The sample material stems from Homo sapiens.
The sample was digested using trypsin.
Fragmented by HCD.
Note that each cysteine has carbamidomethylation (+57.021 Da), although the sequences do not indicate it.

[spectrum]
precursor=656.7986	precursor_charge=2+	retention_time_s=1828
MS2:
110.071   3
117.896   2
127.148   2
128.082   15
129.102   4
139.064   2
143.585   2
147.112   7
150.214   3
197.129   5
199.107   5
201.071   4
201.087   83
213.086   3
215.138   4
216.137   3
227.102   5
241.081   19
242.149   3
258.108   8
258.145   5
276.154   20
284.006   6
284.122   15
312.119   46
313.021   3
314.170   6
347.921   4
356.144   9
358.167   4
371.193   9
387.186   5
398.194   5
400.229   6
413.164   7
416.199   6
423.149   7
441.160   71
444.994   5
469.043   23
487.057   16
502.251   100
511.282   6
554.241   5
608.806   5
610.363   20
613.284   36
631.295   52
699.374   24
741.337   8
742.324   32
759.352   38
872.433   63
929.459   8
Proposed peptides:
1. [-17.0265]-QEAELQEPEEK: confident
PTMs: cyclisation to pyroglutamate on the N-terminus; Molecular formula: C55H85N13O24; Monoisotopic mass: 1311.5830 Da; Precursor mass error: -0.3 ppm; Organism: Homo sapiens; Observed mass: 1311.583 Da; Order taken from the database: Q1-E2, P8-E9
Peak assignments: 147.112 y1, 276.154 y2, 502.251 y4, 631.295 y5, 759.352 y6, 872.433 y7, 241.081 b2, 312.119 b3, 441.160 b4, 554.241 b5, 129.102 y1-H2O, 258.145 y2-H2O, 387.186 y3-H2O, 613.284 y5-H2O, 741.337 y6-H2O, 742.324 y6-NH3, 423.149 b4-H2O, 213.086 a2, 284.122 a3, 413.164 a4, 199.107 int. EP-CO, 201.087 int. EA, 227.102 int. EP, 242.149 int. LQ, 258.108 int. QE, 314.170 int. AEL, 356.144 int. EPE, 371.193 int. ELQ